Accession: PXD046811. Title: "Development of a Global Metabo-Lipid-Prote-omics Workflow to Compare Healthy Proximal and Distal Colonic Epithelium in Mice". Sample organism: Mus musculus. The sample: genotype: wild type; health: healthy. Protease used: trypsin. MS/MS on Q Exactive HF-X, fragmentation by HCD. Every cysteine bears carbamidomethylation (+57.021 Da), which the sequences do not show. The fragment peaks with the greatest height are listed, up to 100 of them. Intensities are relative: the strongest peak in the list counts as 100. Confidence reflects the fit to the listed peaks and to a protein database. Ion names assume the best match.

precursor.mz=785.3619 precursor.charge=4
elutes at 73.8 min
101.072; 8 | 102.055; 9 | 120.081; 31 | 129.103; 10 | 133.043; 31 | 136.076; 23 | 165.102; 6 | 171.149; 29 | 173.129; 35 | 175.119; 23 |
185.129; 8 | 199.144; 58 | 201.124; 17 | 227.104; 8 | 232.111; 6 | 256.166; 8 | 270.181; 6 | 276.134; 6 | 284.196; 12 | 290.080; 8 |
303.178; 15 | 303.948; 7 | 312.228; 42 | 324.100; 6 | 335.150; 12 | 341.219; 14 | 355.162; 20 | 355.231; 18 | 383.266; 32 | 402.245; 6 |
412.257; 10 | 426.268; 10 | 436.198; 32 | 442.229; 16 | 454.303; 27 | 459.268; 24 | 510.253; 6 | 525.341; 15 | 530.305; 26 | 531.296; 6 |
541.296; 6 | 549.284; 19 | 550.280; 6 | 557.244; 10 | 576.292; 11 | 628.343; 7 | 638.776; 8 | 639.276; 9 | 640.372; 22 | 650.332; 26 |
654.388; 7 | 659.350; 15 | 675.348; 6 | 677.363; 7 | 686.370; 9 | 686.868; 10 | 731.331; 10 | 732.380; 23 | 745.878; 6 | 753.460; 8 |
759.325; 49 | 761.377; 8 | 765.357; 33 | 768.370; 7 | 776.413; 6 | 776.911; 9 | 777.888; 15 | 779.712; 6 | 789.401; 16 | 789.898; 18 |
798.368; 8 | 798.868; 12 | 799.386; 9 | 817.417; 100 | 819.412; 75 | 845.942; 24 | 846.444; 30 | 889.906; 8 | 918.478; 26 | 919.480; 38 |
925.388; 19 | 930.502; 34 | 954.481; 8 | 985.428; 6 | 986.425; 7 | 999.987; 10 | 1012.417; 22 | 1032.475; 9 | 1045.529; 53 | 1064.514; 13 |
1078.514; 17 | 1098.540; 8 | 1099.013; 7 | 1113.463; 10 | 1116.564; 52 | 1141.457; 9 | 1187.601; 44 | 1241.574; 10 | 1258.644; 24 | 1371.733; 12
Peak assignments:
ion	m/z
imm(E)	102.055
imm(F)	120.081
imm(C(cam))	133.043
imm(Y)	136.076
a2	173.129
y1	175.119
b2	201.124
y2	335.150
y3	436.198
y4	549.284
y5	650.332
y6	765.357
b13(2+)	789.401
b13(2+) 13C	789.898
b14(2+)	845.942
b14(2+) 13C	846.444
b15(2+)	919.480
y7	925.388
y8	1012.417
b18-17(2+)	1099.013
y9	1141.457
Likeliest peptide: TVYCNVHKHEPLVLFCESCDTLTCR
Confidence in the match: confident, 99%
Competing matches: none
Modifications: only the fixed ones
Mass error: -0.2 ppm
Share of listed intensity explained: 26%
Bond coverage: 13 of 24
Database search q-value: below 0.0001
Source protein: Transcription intermediary factor 1-beta (Trim28, Q62318)
Measured neutral mass: 3137.418 Da
Order not shown by the fragments: T1-V2, Y3-V13
Probably mixed in: VVLAAADLGTEAGVQR, charge 2, m/z 785.44; its peaks: b2 199.144, y2 303.178, b3 312.228, b4 383.266, y3 402.245, b5 454.303, y4 459.268, b6 525.341, y5 530.305, b7 640.372, y6 659.350, y8 817.417, y9 930.502, y10 1045.529, y11 1116.564, y12 1187.601, y13 1258.644, y14 1371.733